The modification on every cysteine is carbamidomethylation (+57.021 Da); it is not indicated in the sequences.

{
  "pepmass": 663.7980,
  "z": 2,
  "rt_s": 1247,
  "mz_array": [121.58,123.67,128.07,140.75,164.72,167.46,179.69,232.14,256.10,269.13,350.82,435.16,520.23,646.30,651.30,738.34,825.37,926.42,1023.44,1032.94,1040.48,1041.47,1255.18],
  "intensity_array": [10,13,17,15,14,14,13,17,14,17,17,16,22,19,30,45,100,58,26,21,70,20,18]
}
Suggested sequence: ASQNTSSSNSSTR
Est. probability: 0.90
Monoisotopic mass: 1325.5807 Da
Precursor mass error: +0.5 ppm
Explained intensity: 57%
Cleavages seen: 5 of 12
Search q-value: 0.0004
Protein: Zinc finger RNA-binding protein (ZFR, Q96KR1)
Organism: Homo sapiens
Measured neutral mass: 1325.581 Da
Residues whose order the peaks leave open: A1-Q3, S8-R13
What each peak is: 825.37 = y8; 1040.48 = y10; 926.42 = y9; 738.34 = y7; 651.30 = y6; 1023.44 = y10-NH3; 269.13 = b3-H2O

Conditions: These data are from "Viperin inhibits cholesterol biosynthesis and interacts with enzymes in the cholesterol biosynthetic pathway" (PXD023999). The sample is from Homo sapiens. Sample details: strain: HEK293T; material: cells; genotype: 3x-FLAG-viperin overexpression; treatment: anti-FLAG pull-down; extract: anti-FLAG immunoprecipitation. Protease: trypsin. Which instrument and fragmentation? Orbitrap Fusion and HCD.